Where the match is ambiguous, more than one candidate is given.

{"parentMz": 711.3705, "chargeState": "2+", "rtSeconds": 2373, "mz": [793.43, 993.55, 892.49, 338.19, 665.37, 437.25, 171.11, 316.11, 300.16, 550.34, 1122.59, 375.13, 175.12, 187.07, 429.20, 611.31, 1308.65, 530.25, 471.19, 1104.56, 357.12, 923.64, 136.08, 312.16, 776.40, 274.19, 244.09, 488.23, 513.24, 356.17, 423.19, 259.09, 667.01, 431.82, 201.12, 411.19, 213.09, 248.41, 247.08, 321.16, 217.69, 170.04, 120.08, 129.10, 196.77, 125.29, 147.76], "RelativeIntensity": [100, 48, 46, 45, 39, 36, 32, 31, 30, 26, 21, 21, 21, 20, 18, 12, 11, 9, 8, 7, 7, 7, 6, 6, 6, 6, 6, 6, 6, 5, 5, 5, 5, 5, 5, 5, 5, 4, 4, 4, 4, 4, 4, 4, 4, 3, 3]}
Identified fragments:
175.12  y1
338.19  y2
437.25  y3
550.34  y4
665.37  y5
793.43  y6
892.49  y7
993.55  y8
1122.59  y9
1308.65  y11
171.11  b2
300.16  b3
429.20  b4
530.25  b5
321.16  y2-NH3
776.40  y6-NH3
411.19  b4-H2O
611.31  b6-H2O
187.07  GQ[+0.9840] internal
201.12  TV internal
244.09  QD internal
259.09  Q[+0.9840]E internal
316.11  GQ[+0.9840]E internal
136.08  Imm-Y
Proposed peptide: IGQ[+0.9840]ETVQDIVYR (99%)
PTMs: deamidation on Q3 | Monoisotopic mass: 1420.7198 Da | Explained intensity: 81% | From protein: Mediator of RNA polymerase II transcription subunit 30 (MED30, Q96HR3) | Residues: 36-47 | Protein's organism: Homo sapiens | Precursor neutral mass: 1420.726 Da | Residues whose order the peaks leave open: none

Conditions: Organism(s): Homo sapiens. The protease used was trypsin. Fragmentation = HCD.